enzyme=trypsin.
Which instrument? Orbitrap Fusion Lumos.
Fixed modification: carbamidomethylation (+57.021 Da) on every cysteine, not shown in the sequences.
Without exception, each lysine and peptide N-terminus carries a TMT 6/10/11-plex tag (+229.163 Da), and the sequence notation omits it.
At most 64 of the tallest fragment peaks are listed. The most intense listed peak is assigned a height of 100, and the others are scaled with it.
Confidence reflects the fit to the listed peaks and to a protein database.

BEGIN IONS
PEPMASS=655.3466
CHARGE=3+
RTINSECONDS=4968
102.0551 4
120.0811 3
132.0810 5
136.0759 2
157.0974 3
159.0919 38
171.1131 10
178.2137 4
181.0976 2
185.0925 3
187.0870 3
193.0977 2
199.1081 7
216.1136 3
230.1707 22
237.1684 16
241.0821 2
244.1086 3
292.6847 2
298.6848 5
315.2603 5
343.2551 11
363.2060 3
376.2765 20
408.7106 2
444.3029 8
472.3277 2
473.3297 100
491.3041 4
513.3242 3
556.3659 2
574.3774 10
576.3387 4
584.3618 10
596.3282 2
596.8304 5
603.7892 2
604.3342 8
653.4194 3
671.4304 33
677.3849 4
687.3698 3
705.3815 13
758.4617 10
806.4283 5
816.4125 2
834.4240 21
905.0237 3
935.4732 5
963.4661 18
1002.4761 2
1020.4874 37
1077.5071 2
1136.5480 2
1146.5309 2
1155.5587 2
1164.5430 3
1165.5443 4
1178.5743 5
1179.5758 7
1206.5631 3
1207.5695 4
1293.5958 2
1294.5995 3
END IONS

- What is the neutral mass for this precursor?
  Mass (neutral) 1963.018 Da, computed as (m/z − 1.00728) × 3.

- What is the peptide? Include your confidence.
  ITCTEEGWSPTPK (almost certain, 99%)

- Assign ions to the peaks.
  376.2765 y(1)+ +K
473.3297 y(2)+ +P
237.1684 y(2)++
574.3774 y(3)+ +T
671.4304 y(4)+ +P
758.4617 y(5)+ +S
343.2551 b(1)+ +I
444.3029 b(2)+ +T
604.3342 b(3)+ +C
705.3815 b(4)+ +T
834.4240 b(5)+ +E
963.4661 b(6)+ +E
1020.4874 b(7)+ +G
1206.5631 b(8)+ +W
1293.5958 b(9)+ +S
556.3659 y(3)-H2O+
653.4194 y(4)-H2O+
687.3698 b(4)-H2O+
816.4125 b(5)-H2O+
1002.4761 b(7)-H2O+
315.2603 a(1)+
576.3387 a(3)+
677.3849 a(4)+
806.4283 a(5)+
935.4732 a(6)+
1178.5743 a(8)+
157.0974 internal SP-CO
171.1131 internal PT-CO
181.0976 internal PT-H2O
185.0925 internal SP
199.1081 internal PT
216.1136 internal GW-CO
244.1086 internal GW
102.0551 E immonium
159.0919 W immonium
230.1707 intact tag
1207.5695 b(8)+ iso1
1294.5995 b(9)+ iso1

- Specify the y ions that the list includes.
  y1, y2, y3, y4 and y5.

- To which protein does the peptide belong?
  Sushi domain-containing protein (LOC101085428, A0ABI7WAM4), residues 137 to 149.

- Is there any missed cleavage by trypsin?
  Zero missed sites.

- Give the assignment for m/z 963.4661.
  Peak m/z 963.4661 -> b(6)+: the first 6 residues (ITCTEE), charge 1+.